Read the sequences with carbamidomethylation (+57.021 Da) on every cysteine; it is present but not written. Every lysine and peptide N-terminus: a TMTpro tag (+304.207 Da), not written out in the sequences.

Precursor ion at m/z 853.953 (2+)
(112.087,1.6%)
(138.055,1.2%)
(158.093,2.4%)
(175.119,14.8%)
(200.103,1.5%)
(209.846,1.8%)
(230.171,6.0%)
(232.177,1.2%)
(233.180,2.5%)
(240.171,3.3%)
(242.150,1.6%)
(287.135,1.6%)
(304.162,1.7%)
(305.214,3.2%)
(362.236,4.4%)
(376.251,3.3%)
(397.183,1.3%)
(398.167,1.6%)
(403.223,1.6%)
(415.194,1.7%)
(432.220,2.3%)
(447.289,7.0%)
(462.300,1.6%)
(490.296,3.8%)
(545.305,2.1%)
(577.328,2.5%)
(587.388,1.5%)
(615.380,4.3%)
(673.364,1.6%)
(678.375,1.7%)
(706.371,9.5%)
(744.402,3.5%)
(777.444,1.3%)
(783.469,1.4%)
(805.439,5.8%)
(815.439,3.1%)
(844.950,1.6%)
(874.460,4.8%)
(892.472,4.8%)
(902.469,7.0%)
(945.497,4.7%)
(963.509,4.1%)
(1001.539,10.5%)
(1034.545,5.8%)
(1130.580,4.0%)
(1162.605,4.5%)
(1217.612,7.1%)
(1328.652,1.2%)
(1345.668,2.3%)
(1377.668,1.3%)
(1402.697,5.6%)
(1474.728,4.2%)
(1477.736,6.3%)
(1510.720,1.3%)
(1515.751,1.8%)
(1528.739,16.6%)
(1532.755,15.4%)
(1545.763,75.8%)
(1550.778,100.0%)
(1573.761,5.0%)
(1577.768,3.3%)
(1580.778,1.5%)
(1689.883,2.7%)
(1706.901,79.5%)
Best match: GQSEVSAAQLQER 99%
Share of listed intensity explained: 43%; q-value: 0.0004; Neutral mass: 1705.891 Da
Peak labels:
112.087 imm R-NH3
158.093 y1-NH3+
175.119 y1+
287.135 y2-NH3+
304.162 y2+
305.214 whole tag
362.236 b1+
415.194 y3-NH3+
432.220 y3+
462.300 a2+
490.296 b2+
545.305 y4+
577.328 b3+
673.364 y5+
678.375 a4+
706.371 b4+
744.402 y6+
777.444 a5+
805.439 b5+
815.439 y7+
844.950 p-H2O++
874.460 b6-H2O+
892.472 b6+
902.469 y8+
945.497 b7-H2O+
963.509 b7+
1001.539 y9+
1034.545 b8+
1130.580 y10+
1162.605 b9+
1217.612 y11+
1328.652 y12-NH3+
1345.668 y12+
1515.751 b12-NH3+
1706.901 p+

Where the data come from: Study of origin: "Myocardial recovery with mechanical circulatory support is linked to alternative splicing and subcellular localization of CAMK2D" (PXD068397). Species sampled: Homo sapiens. Proteins were digested with trypsin. The mass spectrometer was Q Exactive HF-X. Charge deconvolution was applied to those fragments whose charge was readable.